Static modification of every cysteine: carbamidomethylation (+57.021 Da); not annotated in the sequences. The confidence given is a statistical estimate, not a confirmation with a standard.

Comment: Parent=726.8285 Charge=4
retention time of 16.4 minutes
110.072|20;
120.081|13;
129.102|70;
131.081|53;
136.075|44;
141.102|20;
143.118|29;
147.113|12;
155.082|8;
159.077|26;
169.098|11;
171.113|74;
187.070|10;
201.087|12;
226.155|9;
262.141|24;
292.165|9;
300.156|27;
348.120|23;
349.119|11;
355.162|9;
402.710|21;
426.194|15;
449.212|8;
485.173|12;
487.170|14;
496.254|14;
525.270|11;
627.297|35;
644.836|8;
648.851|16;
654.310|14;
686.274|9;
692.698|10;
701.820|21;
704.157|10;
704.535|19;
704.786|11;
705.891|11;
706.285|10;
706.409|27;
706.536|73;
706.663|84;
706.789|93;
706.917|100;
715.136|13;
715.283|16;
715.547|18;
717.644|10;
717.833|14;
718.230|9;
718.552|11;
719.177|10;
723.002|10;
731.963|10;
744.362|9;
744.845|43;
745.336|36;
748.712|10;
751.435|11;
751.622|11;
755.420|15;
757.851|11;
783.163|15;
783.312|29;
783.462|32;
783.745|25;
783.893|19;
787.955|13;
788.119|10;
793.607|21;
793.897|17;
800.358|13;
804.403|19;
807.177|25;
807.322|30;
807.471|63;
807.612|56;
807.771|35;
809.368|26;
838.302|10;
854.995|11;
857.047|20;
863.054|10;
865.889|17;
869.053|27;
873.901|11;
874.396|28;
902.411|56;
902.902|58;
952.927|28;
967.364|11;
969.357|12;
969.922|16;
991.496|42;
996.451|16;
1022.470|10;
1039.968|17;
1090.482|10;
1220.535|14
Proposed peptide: VAEPGAEATSSTGEESGSEHPPAVPMHN(+0.98)K
Conf.: 98%
Modified residues: deamidation on N28; Elemental formula: C120H186N34O48S; Backbone bonds with an ion: 16 of 28; Organism: Homo sapiens; Residues whose order the peaks leave open: V1-A2, P4-A6, S16-H20, P21-V24, P25-H27
Marked peaks: 110.072 (imm. H), 129.102 (y1-H2O), 143.118 (a2), 147.113 (y1), 171.113 (b2), 262.141 (y2), 300.156 (b3), 355.162 (AEPG internal), 496.254 (y9(2+)), 525.270 (b6), 627.297 (y5), 654.310 (b7), 744.845 (y14(2+)), 800.358 (y15-H2O(2+)), 809.368 (y15(2+)), 869.053 (y26(3+)), 873.901 (y16(2+)), 902.411 (y17(2+)), 952.927 (y18(2+)), 991.496 (y9), 996.451 (y19(2+)), 1039.968 (y20(2+)), 1090.482 (y21(2+))

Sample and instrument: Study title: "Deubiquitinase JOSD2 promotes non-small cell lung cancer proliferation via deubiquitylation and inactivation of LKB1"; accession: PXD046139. The sample analysed here came from Homo sapiens. Sample conditions: material: cell lysate affinity pull-down. The peptides result from digestion with trypsin. Instrument and fragmentation method: Q Exactive Plus, HCD.